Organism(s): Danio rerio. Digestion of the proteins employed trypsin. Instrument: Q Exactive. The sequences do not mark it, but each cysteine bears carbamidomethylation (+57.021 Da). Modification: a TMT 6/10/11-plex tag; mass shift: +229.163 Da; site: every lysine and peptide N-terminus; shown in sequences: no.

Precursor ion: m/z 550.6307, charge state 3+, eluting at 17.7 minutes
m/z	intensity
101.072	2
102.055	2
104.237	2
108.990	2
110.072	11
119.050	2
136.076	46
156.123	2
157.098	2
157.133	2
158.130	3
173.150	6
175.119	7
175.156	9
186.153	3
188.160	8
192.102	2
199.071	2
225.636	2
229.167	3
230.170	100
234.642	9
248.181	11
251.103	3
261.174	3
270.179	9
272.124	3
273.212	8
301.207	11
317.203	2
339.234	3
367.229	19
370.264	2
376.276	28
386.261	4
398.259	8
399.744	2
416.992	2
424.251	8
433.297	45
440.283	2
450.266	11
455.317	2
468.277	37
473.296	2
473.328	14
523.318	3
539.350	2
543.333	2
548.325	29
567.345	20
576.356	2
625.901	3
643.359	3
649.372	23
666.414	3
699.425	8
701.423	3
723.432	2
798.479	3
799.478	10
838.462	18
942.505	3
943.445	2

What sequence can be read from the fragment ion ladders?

The precursor, m/z 550.6307 with charge state 3+, has neutral mass 1648.870 Da.

In the y series, reading runs from the C-terminus and begins at water plus a proton (19.018):
y1 376.276: +357.258 = K(+229.16)
y2 433.297: +57.021 = G
y3 548.325: +115.028 = D
y4 649.372: +101.047 = T
MH+ - last y ion: 1000.51 = a gap (residues unknown)

Stepping through the b ions from the N-terminus, beginning from a proton (1.007):
b1 367.229: +366.222 = H with the terminal +229.16
b2 468.277: +101.048 = T
b3 567.345: +99.068 = V
b4 666.414: +99.069 = V
b5 723.432: +57.018 = G
b6 838.462: +115.030 = D

From b 838.462, y 649.372 and the neutral mass: 163.05 = Y

For the matched peptide, HTVVGDYTDGK, the calculated mass is 1648.883 Da.

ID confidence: 99%
Peak labels: y1 376.276; y2 433.297; y3 548.325; y4 649.372; b1 367.229; b2 468.277; b2(2+) 234.642; b3 567.345; b4 666.414; b5 723.432; b6 838.462; b2-H2O 450.266; b2-H2O(2+) 225.636; a1 339.234; a2 440.283; a3 539.350; VG internal 157.098; VGD internal 272.124; H immonium 110.072; Y immonium 136.076; intact tag 230.170